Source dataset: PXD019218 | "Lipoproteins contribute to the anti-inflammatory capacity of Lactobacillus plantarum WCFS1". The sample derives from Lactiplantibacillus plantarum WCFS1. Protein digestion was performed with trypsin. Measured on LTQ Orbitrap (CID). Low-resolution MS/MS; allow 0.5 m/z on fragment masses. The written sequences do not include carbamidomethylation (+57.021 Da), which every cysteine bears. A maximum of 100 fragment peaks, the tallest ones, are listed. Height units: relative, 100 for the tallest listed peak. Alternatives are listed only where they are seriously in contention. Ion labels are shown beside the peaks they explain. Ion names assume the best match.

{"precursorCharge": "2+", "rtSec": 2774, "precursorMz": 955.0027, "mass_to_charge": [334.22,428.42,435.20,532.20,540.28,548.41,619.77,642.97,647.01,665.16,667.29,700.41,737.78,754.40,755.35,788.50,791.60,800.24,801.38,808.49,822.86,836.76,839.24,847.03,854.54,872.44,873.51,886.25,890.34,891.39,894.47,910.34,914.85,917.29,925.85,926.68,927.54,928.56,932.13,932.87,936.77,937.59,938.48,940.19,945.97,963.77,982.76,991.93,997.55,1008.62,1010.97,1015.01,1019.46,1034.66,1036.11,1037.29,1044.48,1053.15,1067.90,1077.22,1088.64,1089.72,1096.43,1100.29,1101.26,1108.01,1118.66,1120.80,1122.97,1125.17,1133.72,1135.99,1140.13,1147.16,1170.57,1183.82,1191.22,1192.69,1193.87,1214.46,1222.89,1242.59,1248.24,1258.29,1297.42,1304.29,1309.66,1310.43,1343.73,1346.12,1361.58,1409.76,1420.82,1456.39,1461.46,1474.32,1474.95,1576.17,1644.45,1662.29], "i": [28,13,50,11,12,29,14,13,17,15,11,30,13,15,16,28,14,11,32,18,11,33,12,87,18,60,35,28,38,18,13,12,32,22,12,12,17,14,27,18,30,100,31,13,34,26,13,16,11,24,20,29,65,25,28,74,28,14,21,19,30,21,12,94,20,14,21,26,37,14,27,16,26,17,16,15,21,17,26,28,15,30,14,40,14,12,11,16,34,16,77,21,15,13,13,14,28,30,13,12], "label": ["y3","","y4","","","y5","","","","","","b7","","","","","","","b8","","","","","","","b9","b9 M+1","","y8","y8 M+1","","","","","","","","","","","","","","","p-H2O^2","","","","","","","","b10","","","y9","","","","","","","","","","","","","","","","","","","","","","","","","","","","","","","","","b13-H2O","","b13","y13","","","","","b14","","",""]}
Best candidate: VVPGM[Oxidation]SLTAFQTLLTSNN, probable
Formula: C83H137N21O28S; Intensity explained: 26%; From protein: Prophage P2a protein 59 extracellular polysaccharide deacetylase, lipid-anchored (lp_2397, F9UQT8); Species: Lactiplantibacillus plantarum; Residues the ladder does not order: V1-M5, S6-L7, Q11-L13, S16-N18